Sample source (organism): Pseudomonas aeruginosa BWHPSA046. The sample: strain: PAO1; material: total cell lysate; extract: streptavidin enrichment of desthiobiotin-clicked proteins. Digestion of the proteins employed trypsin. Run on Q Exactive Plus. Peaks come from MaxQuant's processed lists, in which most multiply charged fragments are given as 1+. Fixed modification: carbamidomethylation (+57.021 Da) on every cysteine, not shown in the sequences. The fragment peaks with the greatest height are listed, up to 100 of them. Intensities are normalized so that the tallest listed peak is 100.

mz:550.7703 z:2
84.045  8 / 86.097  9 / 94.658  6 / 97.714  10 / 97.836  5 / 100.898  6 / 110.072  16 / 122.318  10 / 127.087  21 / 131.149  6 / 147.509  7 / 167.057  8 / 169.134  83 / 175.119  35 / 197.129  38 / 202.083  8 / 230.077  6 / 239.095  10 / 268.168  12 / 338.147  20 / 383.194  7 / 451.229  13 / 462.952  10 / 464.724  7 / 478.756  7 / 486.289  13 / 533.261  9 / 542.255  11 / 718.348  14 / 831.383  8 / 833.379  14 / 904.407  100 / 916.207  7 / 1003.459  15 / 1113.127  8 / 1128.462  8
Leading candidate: PVADNATAEGR
Chance of being right: 99%
Formula: C44H73N15O18
Calculated mass: 1099.5258 Da
Precursor mass error: +0.2 ppm
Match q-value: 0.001
Peak labels:
  84.05 immonium E-18
  169.13 a2
  175.12 y1
  197.13 b2
  202.08 int(DN-28)
  230.08 int(DN)
  268.17 b3
  383.19 b4
  542.26 p-17^2
  718.35 y7
  833.38 y8
  904.41 y9